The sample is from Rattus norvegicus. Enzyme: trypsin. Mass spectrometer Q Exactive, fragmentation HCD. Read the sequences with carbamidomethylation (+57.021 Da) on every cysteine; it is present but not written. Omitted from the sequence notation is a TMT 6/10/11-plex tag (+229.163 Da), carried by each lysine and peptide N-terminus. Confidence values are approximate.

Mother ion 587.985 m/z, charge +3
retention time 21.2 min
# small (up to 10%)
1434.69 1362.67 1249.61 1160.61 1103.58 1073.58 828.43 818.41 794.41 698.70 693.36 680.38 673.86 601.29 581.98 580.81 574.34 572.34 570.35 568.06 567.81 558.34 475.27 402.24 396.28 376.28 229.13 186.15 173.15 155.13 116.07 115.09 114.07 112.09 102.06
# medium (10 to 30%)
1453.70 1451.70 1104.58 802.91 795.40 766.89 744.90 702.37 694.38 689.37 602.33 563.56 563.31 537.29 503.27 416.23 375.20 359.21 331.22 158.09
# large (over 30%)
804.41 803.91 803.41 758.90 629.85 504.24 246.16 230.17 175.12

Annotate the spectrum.
175.12 [y1]; 246.16 [y2]; 375.20 [y3]; 504.24 [y4]; 1073.58 [y7]; 537.29 [y7^2]; 1160.61 [y8]; 580.81 [y8^2]; 673.86 [y10^2]; 702.37 [y11^2]; 359.21 [b1]; 416.23 [b2]; 503.27 [b3]; 602.33 [b4]; 689.37 [b5]; 572.34 [b7^2]; 629.85 [b8^2]; 694.38 [b9^2]; 758.90 [b10^2]; 794.41 [b11^2]; 158.09 [y1-NH3]; 229.13 [y2-NH3]; 693.36 [y11-H2O^2]; 331.22 [a1]; 475.27 [a3]; 574.34 [a4]; 581.98 [parent-H2O^3]; 570.35 [int PKD]; 828.43 [int PKDEE]; 102.06 [E immonium]; 112.09 [R-NH3 immonium]; 230.17 [cleaved tag]

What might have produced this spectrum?
EGSVSPKDEEAR (prob. 99%)